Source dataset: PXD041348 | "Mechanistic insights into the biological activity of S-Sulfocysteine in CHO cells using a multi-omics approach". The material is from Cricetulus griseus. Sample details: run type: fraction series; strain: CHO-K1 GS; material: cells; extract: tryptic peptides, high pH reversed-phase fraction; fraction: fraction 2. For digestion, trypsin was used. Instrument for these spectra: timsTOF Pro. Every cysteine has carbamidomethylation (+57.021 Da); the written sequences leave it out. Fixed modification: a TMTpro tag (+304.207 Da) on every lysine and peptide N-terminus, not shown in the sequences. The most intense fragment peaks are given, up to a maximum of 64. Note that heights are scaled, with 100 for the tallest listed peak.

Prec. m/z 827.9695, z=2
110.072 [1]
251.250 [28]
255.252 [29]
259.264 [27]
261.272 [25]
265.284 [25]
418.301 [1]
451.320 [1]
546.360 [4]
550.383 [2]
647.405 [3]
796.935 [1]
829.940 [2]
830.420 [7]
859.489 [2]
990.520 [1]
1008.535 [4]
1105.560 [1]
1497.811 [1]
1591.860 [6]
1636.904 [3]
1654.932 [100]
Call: IQTPDMDVK
Match confidence: 90%
Alternatives: none
Mods: only the fixed ones; Molecular formula: C60[13C]14H125N13[15N]4O22S; Monoisotopic mass: 1653.9257 Da; Precursor error: -0.7 ppm; Explained intensity: 44%; Measured neutral mass: 1653.924 Da; Stretches of unproven order: P4-D5
Interpreted peaks: b1 418.30; y1 451.32; b2 546.36; y2 550.38; b3 647.41; b5 859.49; b6 990.52; y6 1008.54; b7 1105.56; precursor 1654.93